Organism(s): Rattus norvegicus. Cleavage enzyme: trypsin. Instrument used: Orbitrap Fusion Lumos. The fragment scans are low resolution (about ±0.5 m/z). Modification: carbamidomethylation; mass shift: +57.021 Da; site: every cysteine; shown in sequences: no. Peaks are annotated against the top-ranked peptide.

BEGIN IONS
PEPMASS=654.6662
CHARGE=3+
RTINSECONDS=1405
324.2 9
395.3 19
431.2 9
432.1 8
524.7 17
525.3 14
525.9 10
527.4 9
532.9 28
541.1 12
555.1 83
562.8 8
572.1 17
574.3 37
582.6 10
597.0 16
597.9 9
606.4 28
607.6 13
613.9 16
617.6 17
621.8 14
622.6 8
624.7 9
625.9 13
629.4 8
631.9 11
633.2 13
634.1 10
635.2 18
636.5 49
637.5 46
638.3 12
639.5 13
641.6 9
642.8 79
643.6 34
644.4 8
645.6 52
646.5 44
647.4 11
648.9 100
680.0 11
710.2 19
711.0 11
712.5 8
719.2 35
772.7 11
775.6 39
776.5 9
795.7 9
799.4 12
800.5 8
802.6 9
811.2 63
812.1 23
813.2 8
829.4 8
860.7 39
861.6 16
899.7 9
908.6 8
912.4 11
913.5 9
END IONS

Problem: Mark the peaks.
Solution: 712.5 [y6] | 799.4 [y7] | 532.9 [y9 2+] | 719.2 [y12 2+] | 775.6 [y13 2+] | 811.2 [y14 2+] | 860.7 [y15 2+] | 574.3 [y15 3+] | 625.9 [b11 2+] | 324.2 [b3-H2O] | 395.3 [b4-H2O] | 582.6 [b10 2+ or b15 3+] | 648.9 [precursor-H2O 3+] | 800.5 [y7 isotope]

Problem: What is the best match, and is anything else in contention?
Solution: {"ELVALQEDKHSYETTAK": 0.99}

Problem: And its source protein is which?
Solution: Sarcolemmal membrane-associated protein (Slmap, P0C219), residues 241 to 257.